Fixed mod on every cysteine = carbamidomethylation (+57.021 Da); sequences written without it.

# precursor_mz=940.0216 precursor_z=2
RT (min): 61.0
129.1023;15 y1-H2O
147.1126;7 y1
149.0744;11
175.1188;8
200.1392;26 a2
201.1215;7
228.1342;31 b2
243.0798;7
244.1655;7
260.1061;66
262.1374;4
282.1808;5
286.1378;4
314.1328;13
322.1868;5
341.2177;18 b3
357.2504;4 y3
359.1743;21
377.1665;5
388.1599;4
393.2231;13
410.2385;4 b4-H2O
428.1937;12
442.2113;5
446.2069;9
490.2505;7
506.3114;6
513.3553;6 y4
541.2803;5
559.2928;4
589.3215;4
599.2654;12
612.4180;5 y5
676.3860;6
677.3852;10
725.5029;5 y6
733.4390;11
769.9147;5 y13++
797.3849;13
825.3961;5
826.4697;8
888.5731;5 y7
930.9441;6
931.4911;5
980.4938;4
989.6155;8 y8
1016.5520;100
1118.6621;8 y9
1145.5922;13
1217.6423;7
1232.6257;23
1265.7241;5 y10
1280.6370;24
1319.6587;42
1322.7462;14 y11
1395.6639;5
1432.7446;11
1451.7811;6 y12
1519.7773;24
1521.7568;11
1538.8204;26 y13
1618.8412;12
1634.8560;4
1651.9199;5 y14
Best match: NLISEGFETYIVRPIK (99%)
Chemical formula: C87H139N21O25
Calculated monoisotopic mass: 1878.0251 Da
Matched intensity: 26%
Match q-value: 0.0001
Protein match: Uncharacterized protein (PSYICH_LOCUS14928, A0A9P0GMS7)
Protein's organism: Psylliodes chrysocephalus
Precursor neutral mass: 1878.029 Da
Probably co-isolated: IGDPTDPTSFTSAVIDDK (2+), giving 262.1374 [y2], 286.1378 [b3], 377.1665 [y3], 490.2505 [y4], 589.3215 [y5], 599.2654 [b6], 1280.6370 [y12], 1395.6639 [y13]

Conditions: The analysed material came from Psylliodes chrysocephalus. Sample conditions: material: whole body, adult females (pool of 4). The peptides result from digestion with trypsin. Instrument: Q Exactive, HCD.